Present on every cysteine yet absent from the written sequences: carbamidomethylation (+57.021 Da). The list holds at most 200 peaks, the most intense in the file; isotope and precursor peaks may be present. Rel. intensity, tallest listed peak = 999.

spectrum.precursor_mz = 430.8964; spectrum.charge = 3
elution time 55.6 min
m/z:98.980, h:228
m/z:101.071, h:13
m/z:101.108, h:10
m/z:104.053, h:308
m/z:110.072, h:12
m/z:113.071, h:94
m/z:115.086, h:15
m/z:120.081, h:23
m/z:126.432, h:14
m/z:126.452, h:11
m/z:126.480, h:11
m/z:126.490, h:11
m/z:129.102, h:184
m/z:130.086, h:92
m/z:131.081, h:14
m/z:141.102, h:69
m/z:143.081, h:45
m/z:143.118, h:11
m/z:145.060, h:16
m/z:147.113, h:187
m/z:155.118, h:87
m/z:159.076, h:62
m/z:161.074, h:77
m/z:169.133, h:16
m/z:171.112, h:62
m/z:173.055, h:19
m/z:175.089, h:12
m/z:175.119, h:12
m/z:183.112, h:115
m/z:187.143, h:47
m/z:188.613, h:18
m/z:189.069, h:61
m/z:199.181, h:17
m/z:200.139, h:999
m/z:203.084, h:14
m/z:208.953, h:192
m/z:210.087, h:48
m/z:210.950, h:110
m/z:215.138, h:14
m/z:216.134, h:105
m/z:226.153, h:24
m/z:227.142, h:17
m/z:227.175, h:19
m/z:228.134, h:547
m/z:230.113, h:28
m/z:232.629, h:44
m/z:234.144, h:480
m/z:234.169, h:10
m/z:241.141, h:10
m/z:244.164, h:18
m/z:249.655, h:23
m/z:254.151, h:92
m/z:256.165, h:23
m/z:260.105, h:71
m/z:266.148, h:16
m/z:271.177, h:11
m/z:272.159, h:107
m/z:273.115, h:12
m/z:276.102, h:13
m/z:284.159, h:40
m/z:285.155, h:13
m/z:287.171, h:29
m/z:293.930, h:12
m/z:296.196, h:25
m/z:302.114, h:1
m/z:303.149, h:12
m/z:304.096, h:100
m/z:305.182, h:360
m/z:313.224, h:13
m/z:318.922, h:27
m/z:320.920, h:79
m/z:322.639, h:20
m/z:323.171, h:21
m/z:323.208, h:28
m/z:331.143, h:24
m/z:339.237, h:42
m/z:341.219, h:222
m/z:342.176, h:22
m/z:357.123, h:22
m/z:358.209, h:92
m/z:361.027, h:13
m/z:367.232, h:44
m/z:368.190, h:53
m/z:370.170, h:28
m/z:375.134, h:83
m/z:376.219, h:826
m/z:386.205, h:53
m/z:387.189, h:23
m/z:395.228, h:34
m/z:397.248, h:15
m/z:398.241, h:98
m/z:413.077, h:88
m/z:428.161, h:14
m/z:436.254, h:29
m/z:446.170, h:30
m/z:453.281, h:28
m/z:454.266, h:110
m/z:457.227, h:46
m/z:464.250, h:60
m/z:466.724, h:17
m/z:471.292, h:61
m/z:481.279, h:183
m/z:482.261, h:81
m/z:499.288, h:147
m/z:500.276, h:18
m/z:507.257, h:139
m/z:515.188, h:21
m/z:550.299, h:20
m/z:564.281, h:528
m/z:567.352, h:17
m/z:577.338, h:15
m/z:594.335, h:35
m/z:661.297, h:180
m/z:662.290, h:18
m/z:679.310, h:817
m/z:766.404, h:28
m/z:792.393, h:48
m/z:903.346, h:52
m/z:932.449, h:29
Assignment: NILGTIDGMAASK, probability 99%
PTMs: none; Chemical formula: C54H95N15O19S; Error: +1.9 ppm; Backbone bonds with an ion: 11 of 12; Protein match: Beta-hexosaminidase (SMACR_04610, A0A8S9A4X4); Location: 212-224; Species: Sordaria macrospora; Observed mass: 1289.667 Da; Residues the ladder does not order: N1-I2
Annotation:
y1	147.113
y2	234.144
y3	305.182
y4	376.219
y4^2+	188.613
y5	507.257
y6	564.281
y7	679.310
y8	792.393
b2	228.134
b3	341.219
b4	398.241
b5	499.288
y1-H2O	129.102
y1-NH3	130.086
y2-H2O	216.134
y3-H2O	287.171
y4-H2O	358.209
y7-H2O	661.297
y10-H2O	932.449
y10-H2O^2+	466.724
b3-H2O	323.208
b5-H2O	481.279
b5-NH3	482.261
b8-H2O	766.404
a2	200.139
a3	313.224
a5	471.292
int(AA-CO)	115.086
int(GT-CO)	131.081
int(AA)	143.081
int(LG-CO)	143.118
int(DG-CO)	145.060
int(GT)	159.076
int(GM-CO)	161.074
int(LG)	171.112
int(DG)	173.055
int(MA-CO)	175.089
int(TI-CO)	187.143
int(GM)	189.069
int(IL-CO)	199.181
int(MA)	203.084
int(TI)	215.138
int(IL)	227.175
int(AAS)	230.113
int(LGT-H2O)	254.151
int(GMA)	260.105
int(LGT)	272.159
int(DGM)	304.096
int(GMAA)	331.143
int(DGMA)	375.134
int(GTID)	387.189
imm(K)	101.108
imm(M)	104.053

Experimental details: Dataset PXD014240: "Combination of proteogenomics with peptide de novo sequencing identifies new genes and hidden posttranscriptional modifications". The biological material was derived from Sordaria macrospora. The sample: strain: R19027 (wild type); genotype: wild type; genome: PRJNA391581; material: mycelium; time: 7 days; medium: BMM liquid medium; method: trypsin digestion, pH 8. The peptides come from proteins digested with trypsin.